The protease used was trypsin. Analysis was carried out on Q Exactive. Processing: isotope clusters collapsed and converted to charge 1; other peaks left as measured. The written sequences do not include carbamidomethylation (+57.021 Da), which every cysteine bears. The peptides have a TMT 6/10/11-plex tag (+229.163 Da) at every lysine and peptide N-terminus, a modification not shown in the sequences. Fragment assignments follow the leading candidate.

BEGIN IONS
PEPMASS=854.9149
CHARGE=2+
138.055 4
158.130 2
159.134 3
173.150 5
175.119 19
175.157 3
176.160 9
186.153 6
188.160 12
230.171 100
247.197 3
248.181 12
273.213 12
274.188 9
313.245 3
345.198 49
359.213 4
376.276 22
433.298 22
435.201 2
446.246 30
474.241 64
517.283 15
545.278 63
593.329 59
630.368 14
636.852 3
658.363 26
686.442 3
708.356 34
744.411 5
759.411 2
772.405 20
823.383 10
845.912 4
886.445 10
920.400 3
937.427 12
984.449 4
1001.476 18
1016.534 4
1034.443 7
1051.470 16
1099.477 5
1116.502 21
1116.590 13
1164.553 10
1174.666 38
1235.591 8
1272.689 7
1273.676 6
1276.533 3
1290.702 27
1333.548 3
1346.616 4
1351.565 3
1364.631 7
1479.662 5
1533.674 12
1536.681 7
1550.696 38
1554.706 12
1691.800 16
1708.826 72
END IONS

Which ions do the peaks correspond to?
230.171 -> cleaved tag; 345.198 -> b1; 376.276 -> y1; 433.298 -> y2; 446.246 -> a2; 474.241 -> b2; 517.283 -> a3; 545.278 -> b3; 593.329 -> y3; 630.368 -> a4; 658.363 -> b4; 708.356 -> y4; 744.411 -> a5; 772.405 -> b5; 823.383 -> y5; 845.912 -> prec-H2O 2+; 886.445 -> b6; 920.400 -> y6-NH3; 937.427 -> y6; 984.449 -> b7-NH3; 1001.476 -> b7; 1034.443 -> y7-NH3; 1051.470 -> y7; 1099.477 -> b8-NH3; 1116.502 -> b8; 1164.553 -> y8; 1235.591 -> y9; 1276.533 -> b9; 1333.548 -> b10; 1346.616 -> y10-H2O; 1364.631 -> y10; 1708.826 -> prec

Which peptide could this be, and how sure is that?
DEALNNDDCGK
How sure: 99%

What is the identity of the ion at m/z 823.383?
m/z 823.383 is assigned as y5, that is, the last 5 residues (DDCGK), charge 1+.